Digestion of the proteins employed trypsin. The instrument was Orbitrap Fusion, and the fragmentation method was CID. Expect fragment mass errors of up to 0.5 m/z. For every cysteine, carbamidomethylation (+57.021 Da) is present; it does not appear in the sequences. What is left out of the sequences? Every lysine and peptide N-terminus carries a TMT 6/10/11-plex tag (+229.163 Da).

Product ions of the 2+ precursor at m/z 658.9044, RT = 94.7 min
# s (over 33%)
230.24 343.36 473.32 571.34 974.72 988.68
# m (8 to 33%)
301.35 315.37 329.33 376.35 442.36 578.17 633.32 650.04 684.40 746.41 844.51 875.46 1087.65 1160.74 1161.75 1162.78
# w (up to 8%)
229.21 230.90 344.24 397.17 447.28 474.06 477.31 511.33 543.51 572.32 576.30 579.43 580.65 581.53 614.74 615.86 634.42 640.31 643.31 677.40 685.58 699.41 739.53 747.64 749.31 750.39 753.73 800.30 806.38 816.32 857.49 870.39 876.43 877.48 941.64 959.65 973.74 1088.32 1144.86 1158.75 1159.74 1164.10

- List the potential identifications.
  VLEICPK
Conf.: high, 99%

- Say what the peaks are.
  301.35 [a1], 329.33 [b1], 376.35 [y1], 442.36 [b2], 473.32 [y2], 543.51 [a3], 571.34 [b3], 572.32 [b3 M+1], 633.32 [y3], 634.42 [y3 M+1], 650.04 [prec-H2O++], 684.40 [b4], 685.58 [b4 M+1], 746.41 [y4], 844.51 [b5], 857.49 [y5-H2O], 875.46 [y5], 876.43 [y5 M+1], 941.64 [b6], 988.68 [y6]

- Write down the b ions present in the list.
  b1, b2, b3, b4, b5 and b6.

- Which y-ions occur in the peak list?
  y1, y2, y3, y4, y5 and y6.

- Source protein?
  Uncharacterized protein (PAPYR_8662, A0ABQ8UA87), residues 959 to 965.